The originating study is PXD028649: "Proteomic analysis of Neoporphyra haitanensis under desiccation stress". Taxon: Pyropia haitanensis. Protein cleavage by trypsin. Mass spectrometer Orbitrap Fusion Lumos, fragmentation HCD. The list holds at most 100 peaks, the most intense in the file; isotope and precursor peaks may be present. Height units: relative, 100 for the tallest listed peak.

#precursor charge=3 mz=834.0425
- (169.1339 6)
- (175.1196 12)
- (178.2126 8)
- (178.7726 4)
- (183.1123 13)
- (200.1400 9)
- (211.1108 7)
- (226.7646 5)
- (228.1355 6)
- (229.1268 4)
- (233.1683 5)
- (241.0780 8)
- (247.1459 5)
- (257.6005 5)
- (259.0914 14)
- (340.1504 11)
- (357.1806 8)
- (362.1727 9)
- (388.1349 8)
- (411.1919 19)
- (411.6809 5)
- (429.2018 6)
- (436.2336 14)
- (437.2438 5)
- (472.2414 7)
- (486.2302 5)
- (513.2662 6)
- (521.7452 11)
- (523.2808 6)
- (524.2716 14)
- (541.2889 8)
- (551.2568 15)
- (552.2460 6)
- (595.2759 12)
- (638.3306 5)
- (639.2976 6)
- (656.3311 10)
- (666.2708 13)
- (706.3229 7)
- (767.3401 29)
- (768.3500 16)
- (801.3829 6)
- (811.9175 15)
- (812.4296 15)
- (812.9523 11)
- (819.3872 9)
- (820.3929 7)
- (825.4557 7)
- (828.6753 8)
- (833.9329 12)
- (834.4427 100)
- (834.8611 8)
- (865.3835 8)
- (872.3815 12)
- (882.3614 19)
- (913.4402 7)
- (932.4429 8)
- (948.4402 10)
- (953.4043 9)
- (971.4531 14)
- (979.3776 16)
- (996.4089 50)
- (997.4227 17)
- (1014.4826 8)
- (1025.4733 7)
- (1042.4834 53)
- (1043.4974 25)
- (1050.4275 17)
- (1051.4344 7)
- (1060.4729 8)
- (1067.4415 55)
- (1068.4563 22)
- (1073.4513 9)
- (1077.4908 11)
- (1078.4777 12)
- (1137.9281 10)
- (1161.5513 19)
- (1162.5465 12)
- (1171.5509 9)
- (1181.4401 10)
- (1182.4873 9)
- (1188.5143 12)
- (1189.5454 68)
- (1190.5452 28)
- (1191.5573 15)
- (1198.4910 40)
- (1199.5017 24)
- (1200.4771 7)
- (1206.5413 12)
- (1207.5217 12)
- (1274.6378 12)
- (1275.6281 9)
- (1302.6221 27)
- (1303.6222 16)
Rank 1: EGGVDRQ(deam)EVAFLMANDTDDFNR
Certainty: 85%
Runners-up: -
Modified residues: deamidation on Q7
Calculated mass: 2499.0972 Da
Error: +3.4 ppm
Intensity explained: 51%
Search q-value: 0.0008
Neutral mass: 2499.106 Da
Order taken from the database: E1-E8, T17-D18, F20-N21
Peak identities:
m/z 175.12: y1
m/z 259.09: int Q(deam)E
m/z 429.20: int Q(deam)EVA
m/z 436.23: y3
m/z 486.23: b9^2
m/z 521.75: b10^2
m/z 551.26: y4
m/z 595.28: b11^2
m/z 767.34: y6
m/z 768.35: y6 isotope
m/z 801.38: b15-17^2
m/z 872.38: b8
m/z 882.36: y7
m/z 971.45: b9
m/z 979.38: y8-17
m/z 996.41: y8
m/z 1014.48: a10
m/z 1025.47: b10-17
m/z 1042.48: b10
m/z 1050.43: y9-17
m/z 1051.43: y9-17 isotope
m/z 1067.44: y9
m/z 1161.55: a11
m/z 1162.55: a11 isotope
m/z 1171.55: b11-18
m/z 1181.44: y10-17
m/z 1189.55: b11
m/z 1190.55: b11 isotope
m/z 1191.56: b11 2nd isotope
m/z 1198.49: y10
m/z 1199.50: y10 isotope
m/z 1274.64: a12
m/z 1302.62: b12
m/z 1303.62: b12 isotope